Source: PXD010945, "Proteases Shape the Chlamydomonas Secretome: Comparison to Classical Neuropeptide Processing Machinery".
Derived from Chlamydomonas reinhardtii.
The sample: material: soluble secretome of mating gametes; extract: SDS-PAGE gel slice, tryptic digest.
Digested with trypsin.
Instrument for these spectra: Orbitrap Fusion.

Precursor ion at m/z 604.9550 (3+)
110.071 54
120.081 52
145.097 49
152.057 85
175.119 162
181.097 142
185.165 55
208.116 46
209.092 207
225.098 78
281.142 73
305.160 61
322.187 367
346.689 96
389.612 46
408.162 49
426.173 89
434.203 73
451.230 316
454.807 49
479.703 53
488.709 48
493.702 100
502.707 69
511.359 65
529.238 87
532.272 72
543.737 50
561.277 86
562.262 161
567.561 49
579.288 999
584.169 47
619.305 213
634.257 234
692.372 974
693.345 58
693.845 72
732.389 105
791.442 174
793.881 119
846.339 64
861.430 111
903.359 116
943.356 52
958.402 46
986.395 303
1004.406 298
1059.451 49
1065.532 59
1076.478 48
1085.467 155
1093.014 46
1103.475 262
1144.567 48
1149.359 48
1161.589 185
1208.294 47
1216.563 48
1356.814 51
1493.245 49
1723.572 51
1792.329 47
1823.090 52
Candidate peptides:
1) EPSNSHPDGTVLQEFR [confident]
Calculated mass: 1811.8438 Da | Precursor error: -0.4 ppm | Share of listed intensity explained: 68% | Bonds covered: 9 of 15 | Source protein: GrpE protein homolog (CGE1, Q945T1) | Location: 215-230 | Organism: Chlamydomonas reinhardtii
Fragment annotation: 110.071 -> immonium H, 120.081 -> immonium F, 175.119 -> y_1, 209.092 -> b_2-H2O, 225.098 -> internal-SH, 281.142 -> y_4-H2O 2+, 305.160 -> y_2-NH3, 322.187 -> y_2, 346.689 -> y_5 2+, 426.173 -> internal-SNSH, 434.203 -> y_3-NH3, 451.230 -> y_3, 502.707 -> b_10-H2O 2+, 561.277 -> y_4-H2O, 562.262 -> y_4-NH3, 579.288 -> y_4, 634.257 -> b_6-H2O, 692.372 -> y_5, 693.345 -> y_12 2+, 693.845 -> y_12 2+ isotope, 791.442 -> y_6, 793.881 -> y_14 2+, 846.339 -> b_8-H2O, 903.359 -> b_9-H2O, 1004.406 -> b_10-H2O, 1103.475 -> b_11-H2O, 1144.567 -> y_10-NH3, 1161.589 -> y_10, 1216.563 -> b_12-H2O